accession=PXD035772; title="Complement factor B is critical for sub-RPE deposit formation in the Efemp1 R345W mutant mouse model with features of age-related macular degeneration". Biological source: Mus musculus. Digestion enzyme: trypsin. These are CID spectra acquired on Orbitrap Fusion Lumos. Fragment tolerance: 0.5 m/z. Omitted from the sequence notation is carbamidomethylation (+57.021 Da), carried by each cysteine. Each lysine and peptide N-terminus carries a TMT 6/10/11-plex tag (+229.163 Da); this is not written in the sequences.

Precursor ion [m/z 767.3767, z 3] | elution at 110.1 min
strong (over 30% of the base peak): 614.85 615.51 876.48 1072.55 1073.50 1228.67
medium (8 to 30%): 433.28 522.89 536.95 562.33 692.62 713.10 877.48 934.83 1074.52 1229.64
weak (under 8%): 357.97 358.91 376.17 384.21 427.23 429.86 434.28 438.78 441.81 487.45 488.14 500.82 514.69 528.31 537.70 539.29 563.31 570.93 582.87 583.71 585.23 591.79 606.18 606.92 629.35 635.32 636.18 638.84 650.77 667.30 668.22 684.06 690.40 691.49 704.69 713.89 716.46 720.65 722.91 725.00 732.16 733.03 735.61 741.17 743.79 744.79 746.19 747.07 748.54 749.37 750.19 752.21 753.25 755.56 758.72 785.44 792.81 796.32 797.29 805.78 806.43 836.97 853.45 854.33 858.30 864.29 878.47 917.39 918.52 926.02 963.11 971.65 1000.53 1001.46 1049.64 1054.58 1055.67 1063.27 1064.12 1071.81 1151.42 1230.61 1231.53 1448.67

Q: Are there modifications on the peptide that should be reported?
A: Yes, oxidation on M11.

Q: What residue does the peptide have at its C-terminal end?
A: Lysine (K).

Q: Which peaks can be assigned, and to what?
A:
433.28  y2
562.33  y3
690.40  y4
853.45  y5
1000.53  y6
1228.67  y8
614.85  y8++
713.10  y10++
792.81  y11++
629.35  b4
716.46  b5
876.48  b6
1072.55  b8
536.95  b8++
650.77  b10++
934.83  b14++
963.11  b15++
434.28  y2 isotope
563.31  y3 isotope
691.49  y4 isotope
854.33  y5 isotope
877.48  b6 isotope
1001.46  y6 isotope
1073.50  b8 isotope
1229.64  y8 isotope

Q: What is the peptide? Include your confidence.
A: VDGQSCPVPMM(+15.99)YQEGK [95%]

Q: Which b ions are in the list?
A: b4, b5, b6, b8, b10, b14 and b15.